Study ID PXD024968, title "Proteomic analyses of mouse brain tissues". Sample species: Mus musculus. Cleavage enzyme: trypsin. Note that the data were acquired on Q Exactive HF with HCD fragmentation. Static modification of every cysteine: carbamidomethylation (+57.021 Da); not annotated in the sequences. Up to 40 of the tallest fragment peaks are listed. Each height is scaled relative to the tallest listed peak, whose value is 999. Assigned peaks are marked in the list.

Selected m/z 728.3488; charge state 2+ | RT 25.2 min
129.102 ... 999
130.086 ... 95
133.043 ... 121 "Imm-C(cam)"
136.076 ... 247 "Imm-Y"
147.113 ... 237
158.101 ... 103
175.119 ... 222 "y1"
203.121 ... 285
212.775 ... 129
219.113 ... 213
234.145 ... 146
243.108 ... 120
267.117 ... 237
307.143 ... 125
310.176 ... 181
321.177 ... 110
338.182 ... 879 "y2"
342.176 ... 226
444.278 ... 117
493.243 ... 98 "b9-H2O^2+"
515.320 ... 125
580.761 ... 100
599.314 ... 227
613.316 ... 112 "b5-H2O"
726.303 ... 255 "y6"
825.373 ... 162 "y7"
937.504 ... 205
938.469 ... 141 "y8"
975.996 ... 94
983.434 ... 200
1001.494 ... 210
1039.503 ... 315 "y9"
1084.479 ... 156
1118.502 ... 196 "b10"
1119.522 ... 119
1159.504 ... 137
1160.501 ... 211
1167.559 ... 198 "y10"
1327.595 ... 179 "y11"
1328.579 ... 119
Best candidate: KCQTLVSDADYR (confidence 99%)
Formula: C60H98N18O22S | Calculated mass: 1454.6824 Da | Precursor error: +0.5 ppm | Protein match: Nebulin (Neb, A0A571BF58) | Observed mass: 1454.683 Da